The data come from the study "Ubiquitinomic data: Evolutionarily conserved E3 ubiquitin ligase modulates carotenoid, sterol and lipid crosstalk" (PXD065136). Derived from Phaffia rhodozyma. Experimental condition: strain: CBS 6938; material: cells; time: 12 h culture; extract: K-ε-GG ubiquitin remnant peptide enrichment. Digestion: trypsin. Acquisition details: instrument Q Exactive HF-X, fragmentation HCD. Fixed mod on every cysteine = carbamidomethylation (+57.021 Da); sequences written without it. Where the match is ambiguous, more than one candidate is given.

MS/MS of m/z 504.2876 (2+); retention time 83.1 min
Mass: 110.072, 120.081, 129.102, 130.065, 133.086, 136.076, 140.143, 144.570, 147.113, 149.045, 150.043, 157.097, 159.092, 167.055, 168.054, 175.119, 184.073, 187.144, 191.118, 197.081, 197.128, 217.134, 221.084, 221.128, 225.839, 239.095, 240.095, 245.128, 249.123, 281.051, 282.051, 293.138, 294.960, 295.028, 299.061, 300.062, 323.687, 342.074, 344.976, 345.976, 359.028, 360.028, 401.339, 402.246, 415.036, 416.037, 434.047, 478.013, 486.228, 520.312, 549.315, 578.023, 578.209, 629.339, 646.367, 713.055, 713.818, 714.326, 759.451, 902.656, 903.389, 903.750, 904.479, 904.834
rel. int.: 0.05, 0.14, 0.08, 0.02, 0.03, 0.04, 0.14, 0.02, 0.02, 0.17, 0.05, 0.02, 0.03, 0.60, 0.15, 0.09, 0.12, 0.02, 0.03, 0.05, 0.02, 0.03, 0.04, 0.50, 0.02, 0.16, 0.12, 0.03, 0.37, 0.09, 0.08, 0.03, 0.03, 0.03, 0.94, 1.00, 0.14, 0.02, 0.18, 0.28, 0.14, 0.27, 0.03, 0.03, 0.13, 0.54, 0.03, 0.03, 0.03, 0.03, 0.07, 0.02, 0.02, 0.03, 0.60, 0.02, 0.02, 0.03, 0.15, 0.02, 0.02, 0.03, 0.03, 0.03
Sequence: TFLPFVQR (confident, 99%)
Formula: C49H74N12O11; Theoretical neutral mass: 1006.5600 Da; Error: +0.6 ppm; Intensity explained: 25%; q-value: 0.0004; Neutral mass: 1006.561 Da; Residues the ladder does not order: T1-F2, V6-Q7
What each peak is: y1+ +R 175.12; y3+ +VQ 402.25; y4+ +F 549.32; y5+ +P 646.37; y5++ 323.69; y6+ +L 759.45; b2+ +TF 249.12; y5-NH3+ 629.34; a2+ 221.13; immonium F 120.08